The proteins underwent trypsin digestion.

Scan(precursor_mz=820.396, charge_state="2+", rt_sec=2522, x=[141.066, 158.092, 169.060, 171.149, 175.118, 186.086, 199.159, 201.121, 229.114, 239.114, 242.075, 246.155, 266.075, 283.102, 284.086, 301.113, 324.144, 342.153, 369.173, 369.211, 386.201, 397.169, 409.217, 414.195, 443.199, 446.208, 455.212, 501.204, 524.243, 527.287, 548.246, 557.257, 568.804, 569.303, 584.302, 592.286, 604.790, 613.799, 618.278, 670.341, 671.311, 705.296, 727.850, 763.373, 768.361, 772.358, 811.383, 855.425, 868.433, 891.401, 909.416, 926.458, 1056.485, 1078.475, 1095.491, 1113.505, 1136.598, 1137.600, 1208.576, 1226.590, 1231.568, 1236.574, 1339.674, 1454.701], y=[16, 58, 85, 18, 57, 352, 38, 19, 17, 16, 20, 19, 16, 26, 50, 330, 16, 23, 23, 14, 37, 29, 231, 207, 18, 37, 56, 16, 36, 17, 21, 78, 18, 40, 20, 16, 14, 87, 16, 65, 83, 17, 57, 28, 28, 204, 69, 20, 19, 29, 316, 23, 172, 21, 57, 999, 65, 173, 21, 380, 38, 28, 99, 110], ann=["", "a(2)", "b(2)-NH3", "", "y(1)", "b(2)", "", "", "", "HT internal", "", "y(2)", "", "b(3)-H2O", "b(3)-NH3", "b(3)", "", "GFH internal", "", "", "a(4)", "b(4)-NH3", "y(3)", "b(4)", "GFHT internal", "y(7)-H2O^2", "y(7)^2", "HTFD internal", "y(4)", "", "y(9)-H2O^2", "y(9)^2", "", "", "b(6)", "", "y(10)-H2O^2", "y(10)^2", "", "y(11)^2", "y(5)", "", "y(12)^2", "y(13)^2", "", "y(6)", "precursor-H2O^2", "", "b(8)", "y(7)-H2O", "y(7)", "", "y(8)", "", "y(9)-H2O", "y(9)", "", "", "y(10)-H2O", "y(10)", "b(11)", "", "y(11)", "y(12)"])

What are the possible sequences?
1. NADLIGFHTFDYAR (confidence 99%)

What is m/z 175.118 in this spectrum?
The identity of the m/z 175.118 peak is y(1): the last residue (R), charge 1+.

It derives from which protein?
Alpha,alpha-trehalose-phosphate synthase [UDP-forming] 5 (TPS5, O23617), residues 254 to 267.

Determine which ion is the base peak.
Assignment for m/z 1113.505: y(9), i.e. the last 9 residues (GFHTFDYAR), charge 1+.

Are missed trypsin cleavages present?
No site was missed.